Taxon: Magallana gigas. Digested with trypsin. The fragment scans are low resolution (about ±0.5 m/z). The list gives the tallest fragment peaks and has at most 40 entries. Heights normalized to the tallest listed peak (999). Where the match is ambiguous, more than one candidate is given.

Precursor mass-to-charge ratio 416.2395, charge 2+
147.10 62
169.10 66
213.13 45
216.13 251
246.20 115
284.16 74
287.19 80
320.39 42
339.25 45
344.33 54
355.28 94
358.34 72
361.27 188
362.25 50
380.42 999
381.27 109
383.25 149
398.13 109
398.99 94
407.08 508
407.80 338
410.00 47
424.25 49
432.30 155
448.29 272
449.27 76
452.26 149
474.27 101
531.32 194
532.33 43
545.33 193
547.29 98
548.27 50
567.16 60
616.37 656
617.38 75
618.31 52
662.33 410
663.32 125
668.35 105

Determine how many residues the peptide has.
Number of residues: 7.

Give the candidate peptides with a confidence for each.
- TNALWVK (0.99)

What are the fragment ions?
- 147.10: y1
- 216.13: b2
- 246.20: y2
- 287.19: b3
- 383.25: b4-NH3
- 407.08: precursor-H2O^2+
- 432.30: y3
- 545.33: y4
- 616.37: y5
- 617.38: y5 13C
- 668.35: b6-NH3

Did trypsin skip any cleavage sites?
It has none.

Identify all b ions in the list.
b2 and b3.

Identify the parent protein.
CUB domain-containing protein (A0A8W8LD51), residues 405 to 411.

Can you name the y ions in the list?
y1, y2, y3, y4 and y5.